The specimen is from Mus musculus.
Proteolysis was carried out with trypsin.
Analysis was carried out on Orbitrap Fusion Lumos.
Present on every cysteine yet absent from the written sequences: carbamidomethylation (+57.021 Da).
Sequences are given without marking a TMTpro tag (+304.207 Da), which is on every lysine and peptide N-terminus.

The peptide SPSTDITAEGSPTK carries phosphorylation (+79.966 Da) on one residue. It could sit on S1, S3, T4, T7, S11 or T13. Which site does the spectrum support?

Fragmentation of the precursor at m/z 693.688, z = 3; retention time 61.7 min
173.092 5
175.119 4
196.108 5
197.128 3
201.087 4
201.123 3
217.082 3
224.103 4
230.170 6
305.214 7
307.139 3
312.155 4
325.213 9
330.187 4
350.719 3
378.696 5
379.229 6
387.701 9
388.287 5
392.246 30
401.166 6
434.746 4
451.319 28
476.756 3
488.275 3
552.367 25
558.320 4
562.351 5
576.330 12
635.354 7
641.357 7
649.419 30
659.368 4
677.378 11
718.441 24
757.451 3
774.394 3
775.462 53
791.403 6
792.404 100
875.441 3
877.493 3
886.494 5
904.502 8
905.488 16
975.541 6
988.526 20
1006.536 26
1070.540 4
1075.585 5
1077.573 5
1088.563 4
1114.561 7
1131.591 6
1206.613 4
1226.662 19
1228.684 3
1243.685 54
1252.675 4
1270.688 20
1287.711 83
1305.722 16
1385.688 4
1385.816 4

The site turns out to be S11: SPSTDITAEGS[+79.9663]PTK. Putting the modification on S11 matches y3 2+ at 325.213, y2 at 552.367 and y3 at 649.419; putting it on T13 does not. Evidence: b7 at 1006.536, b8 at 1077.573 and b9 at 1206.613. Fits S11. Does not fit T7. Modification at S11 explains b4 at 677.378, b5 at 792.404 and b7 at 1006.536; modification at T4 does not.

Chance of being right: 99%
Identified fragments: TA internal 173.092 | AE internal 201.087 | TD internal 217.082 | tag ion 305.214 | y3 2+ 325.213 | b1 392.246 | PSTD internal 401.166 | y1 451.319 | y7-H3PO4 2+ 488.275 | y2 552.367 | b3-H2O 558.320 | b3 576.330 | y3 649.419 | b4-H2O 659.368 | b4 677.378 | y4-H3PO4 718.441 | b5-H2O 774.394 | y5-H3PO4 775.462 | b5 792.404 | a6 877.493 | y6-H3PO4 904.502 | b6 905.488 | y7-H3PO4 975.541 | b7-H2O 988.526 | b7 1006.536 | b8 1077.573 | b9 1206.613